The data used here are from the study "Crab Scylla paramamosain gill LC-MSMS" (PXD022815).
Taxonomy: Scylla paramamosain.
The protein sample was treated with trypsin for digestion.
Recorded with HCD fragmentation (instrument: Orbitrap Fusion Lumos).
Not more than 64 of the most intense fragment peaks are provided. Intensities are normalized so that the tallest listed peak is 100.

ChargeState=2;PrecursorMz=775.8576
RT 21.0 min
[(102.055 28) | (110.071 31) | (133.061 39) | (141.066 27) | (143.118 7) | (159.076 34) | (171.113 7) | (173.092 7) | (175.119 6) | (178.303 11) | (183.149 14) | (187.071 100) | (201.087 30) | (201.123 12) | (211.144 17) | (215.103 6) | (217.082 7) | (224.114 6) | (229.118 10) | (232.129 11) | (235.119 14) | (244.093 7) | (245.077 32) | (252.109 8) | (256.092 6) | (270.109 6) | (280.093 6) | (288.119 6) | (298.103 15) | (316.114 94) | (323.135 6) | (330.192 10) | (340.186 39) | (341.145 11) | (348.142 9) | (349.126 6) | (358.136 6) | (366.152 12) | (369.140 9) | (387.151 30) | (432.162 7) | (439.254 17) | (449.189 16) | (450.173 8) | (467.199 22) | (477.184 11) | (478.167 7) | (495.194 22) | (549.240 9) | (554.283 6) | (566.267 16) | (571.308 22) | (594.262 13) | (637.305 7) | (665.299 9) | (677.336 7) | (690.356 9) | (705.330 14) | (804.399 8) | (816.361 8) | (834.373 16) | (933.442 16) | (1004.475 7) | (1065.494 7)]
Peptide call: ADEAVENNHPLEVN
Confidence: very strong
Alternatives: n/a
Mods: none; Elemental formula: C64H99N19O26; Theoretical neutral mass: 1549.7009 Da; Precursor error: -0.1 ppm; Share of listed intensity explained: 71%; Bond coverage: 7 of 13; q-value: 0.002; Specificity: one end was not made by the enzyme; Order not shown by the fragments: A1-D2, E6-H9, P10-E12
Fragment matches: 102.055 -> immonium E, 110.071 -> immonium H, 133.061 -> y1, 143.118 -> internal AV-CO, 159.076 -> a2, 171.113 -> internal AV, 173.092 -> internal EA-CO, 183.149 -> internal PL-CO, 187.071 -> b2, 201.087 -> internal EA, 201.123 -> internal VE-CO, 211.144 -> internal PL, 215.103 -> y2-NH3, 217.082 -> internal DE-CO, 224.114 -> internal NH-CO, 229.118 -> internal VE, 232.129 -> y2, 235.119 -> internal HP, 244.093 -> internal EN, 245.077 -> internal DE, 252.109 -> internal NH, 288.119 -> a3, 298.103 -> b3-H2O, 316.114 -> b3, 340.186 -> internal PLE, 358.136 -> internal ENN, 366.152 -> internal NNH, 369.140 -> b4-H2O, 387.151 -> b4, 439.254 -> internal PLEV, 495.194 -> internal ENNH, 554.283 -> y5-NH3, 571.308 -> y5, 690.356 -> y6-H2O, 804.399 -> y7-H2O, 1065.494 -> y9